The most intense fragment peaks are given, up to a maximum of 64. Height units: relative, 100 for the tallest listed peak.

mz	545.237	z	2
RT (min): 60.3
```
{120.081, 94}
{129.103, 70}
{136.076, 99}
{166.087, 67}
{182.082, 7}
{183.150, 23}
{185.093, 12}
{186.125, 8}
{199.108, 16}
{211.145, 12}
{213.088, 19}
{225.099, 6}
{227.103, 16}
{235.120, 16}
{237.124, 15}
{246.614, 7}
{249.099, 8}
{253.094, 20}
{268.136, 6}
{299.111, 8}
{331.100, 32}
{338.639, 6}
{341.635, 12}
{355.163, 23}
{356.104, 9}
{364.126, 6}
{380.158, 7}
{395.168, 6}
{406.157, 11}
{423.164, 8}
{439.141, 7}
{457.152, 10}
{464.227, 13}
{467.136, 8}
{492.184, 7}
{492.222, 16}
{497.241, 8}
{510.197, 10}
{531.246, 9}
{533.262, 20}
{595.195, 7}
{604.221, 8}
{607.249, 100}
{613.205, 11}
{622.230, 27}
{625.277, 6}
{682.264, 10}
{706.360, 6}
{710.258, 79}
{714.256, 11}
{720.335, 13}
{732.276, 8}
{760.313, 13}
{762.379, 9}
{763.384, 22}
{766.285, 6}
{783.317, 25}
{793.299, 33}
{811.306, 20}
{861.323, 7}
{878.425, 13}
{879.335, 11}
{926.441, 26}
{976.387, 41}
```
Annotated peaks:
166.087	y(1)
622.230	y(5)
879.335	y(7)
976.387	y(8)
211.145	b(2)
720.335	b(6)
604.221	y(5)-H2O
732.276	y(6)-H2O
861.323	y(7)-H2O
183.150	a(2)
355.163	internal-PEQ
356.104	internal-HDC
395.168	internal-EQH
457.152	internal-HDCT
492.222	internal-PEQH
510.197	internal-EQHD
607.249	internal-PEQHD
710.258	internal-PEQHDC
120.081	immonium F
Likeliest peptide: LPEQHDCTF
Est. probability: 99%
Other possibilities: none found
Formula: C47H68N12O16S | Share of listed intensity explained: 45% | Cleavages seen: 5 of 8 | Neutral mass: 1088.459 Da

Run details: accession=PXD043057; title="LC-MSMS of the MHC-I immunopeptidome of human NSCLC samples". The analysed material came from Homo sapiens. Sample details: material: lung tumor tissue; clinical group: non-small cell lung carcinoma; extract: MHC class I immunoprecipitation (W6/32), eluted peptides. Proteolytic digestion was not part of the sample preparation. Which instrument? orbitrap.